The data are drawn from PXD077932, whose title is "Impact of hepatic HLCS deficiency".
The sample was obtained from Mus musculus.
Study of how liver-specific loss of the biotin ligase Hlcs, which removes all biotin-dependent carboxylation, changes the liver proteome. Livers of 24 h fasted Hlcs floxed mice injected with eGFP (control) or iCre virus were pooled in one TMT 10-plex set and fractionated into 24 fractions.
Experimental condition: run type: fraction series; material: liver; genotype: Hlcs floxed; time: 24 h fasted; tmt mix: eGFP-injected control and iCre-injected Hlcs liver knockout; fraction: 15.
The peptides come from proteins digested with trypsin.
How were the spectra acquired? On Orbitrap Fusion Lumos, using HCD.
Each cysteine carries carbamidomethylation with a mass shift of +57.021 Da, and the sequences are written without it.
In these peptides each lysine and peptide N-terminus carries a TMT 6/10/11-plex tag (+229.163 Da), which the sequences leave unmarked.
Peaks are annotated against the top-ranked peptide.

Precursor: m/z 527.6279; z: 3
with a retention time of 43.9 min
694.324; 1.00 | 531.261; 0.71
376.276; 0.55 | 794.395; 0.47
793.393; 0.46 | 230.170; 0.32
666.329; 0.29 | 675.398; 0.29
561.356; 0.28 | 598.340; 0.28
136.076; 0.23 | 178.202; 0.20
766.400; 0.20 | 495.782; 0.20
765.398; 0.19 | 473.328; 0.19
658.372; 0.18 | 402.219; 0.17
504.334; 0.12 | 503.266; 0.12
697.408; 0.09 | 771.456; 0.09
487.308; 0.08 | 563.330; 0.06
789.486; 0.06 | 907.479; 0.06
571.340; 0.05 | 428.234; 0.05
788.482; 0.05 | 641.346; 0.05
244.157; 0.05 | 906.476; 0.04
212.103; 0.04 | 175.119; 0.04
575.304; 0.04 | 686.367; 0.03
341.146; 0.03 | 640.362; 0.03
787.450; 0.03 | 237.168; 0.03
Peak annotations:
m/z 136.08: Y immonium
m/z 230.17: tag ion
m/z 244.16: y_2-NH3++
m/z 376.28: y_1
m/z 402.22: b_2
m/z 487.31: y_2-NH3
m/z 503.27: a_3
m/z 504.33: y_2
m/z 531.26: b_3
m/z 561.36: y_3
m/z 658.37: y_4-NH3
m/z 666.33: a_4
m/z 675.40: y_4
m/z 694.32: b_4
m/z 765.40: a_5
m/z 771.46: y_5-NH3
m/z 788.48: y_5
m/z 793.39: b_5
m/z 794.40: b_5 isotope
m/z 906.48: b_6
Best hit: GDEYVINGQK
Est. probability: 99%
Modifications: only the fixed ones | Chemical formula: C64[13C]8H115N15[15N]2O22 | Mass error: +0.4 ppm | Matched intensity: 76% | Measured neutral mass: 1579.862 Da | Order not fixed by the main ion series: G1-D2